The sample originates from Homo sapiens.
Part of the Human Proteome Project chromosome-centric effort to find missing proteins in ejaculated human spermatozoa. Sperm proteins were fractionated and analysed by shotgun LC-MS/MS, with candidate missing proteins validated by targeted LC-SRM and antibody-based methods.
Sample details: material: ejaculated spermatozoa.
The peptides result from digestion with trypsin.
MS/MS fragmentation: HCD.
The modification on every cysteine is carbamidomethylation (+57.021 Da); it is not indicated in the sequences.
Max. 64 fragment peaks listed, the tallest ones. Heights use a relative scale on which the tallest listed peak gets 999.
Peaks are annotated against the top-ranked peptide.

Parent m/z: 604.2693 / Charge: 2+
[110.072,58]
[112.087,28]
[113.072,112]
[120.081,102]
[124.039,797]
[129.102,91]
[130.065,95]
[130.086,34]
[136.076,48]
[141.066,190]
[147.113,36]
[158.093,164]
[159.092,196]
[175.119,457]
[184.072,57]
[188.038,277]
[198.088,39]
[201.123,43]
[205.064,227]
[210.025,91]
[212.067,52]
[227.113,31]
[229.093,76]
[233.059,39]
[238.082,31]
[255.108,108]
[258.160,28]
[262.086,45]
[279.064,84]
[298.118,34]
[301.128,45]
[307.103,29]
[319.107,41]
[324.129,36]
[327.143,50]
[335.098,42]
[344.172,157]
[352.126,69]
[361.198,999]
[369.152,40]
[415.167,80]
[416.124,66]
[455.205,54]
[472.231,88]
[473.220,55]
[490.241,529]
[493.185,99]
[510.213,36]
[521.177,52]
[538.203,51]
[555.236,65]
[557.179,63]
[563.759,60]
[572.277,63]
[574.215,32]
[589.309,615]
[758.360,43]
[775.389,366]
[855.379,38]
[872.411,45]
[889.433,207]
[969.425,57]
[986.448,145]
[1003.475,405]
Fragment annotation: {"y1 +R": 175.12, "y2 +W": 361.20, "y3 +E": 490.24, "y4 +V": 589.31, "y5 +W": 775.39, "y6 +N": 889.43, "y7 +N": 1003.48, "b2 +GM[Oxidation]": 205.06, "b3 +N": 319.11, "y1-NH3": 158.09, "y2-NH3": 344.17, "y3-H2O": 472.23, "y5-NH3": 758.36, "y6-NH3": 872.41, "y7-NH3": 986.45, "b2-CH4SO": 141.07, "b3-CH4SO": 255.11, "b4-CH4SO": 369.15, "b4-NH3": 416.12, "b8-CH4SO": 969.43, "internal-NN": 229.09, "internal-M[Oxidation]N": 262.09, "internal-NW": 301.13, "R-NH3 immonium": 112.09, "W immonium": 159.09}
What it could be:
#1 GM[Oxidation]NNWVEWR (99%)
Formula: C53H74N16O15S
Precursor error: +0.0 ppm
Cleavages seen: 7 of 8
Protein match: Lysozyme-like protein 6 (LYZL6, O75951)
Taxon: Homo sapiens
Neutral mass: 1206.524 Da
Order not shown by the fragments: G1-M2